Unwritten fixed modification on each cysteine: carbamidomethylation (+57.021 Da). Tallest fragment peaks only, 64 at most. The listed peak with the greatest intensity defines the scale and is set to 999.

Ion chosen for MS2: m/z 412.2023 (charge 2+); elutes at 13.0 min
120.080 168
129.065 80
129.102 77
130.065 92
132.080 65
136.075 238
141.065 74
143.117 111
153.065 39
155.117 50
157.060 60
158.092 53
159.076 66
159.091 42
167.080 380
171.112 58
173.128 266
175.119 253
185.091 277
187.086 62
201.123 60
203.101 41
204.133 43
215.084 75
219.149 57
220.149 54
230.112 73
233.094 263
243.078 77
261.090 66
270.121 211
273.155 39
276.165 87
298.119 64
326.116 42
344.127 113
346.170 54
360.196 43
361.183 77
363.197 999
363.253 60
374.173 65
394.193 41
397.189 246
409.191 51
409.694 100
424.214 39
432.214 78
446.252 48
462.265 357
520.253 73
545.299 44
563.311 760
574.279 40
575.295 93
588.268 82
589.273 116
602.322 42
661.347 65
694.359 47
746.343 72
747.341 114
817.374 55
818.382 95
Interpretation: EMTVSTR
Conf.: very high, 99%
Could also be: none
Mods: none
Calculated mass: 822.3906 Da
Intensity explained: 45%
Observed mass: 822.390 Da
Order not fixed by the main ion series: none
Ions assigned:
158.092 y1-NH3
173.128 int TV-CO
175.119 y1
201.123 int TV
233.094 a2
243.078 b2-H2O
261.090 b2
273.155 y5-H2O²⁺
276.165 y2
344.127 b3-H2O
346.170 y3-NH3
363.197 y3
462.265 y4
545.299 y5-H2O
563.311 y5
694.359 y6

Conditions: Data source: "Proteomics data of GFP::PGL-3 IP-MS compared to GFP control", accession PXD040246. Species sampled: Caenorhabditis elegans. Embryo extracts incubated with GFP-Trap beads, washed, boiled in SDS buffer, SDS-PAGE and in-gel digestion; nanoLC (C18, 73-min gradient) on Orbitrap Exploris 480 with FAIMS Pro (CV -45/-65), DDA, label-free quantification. Digestion of the proteins employed trypsin. Instrument: Orbitrap Exploris 480; fragmentation: HCD.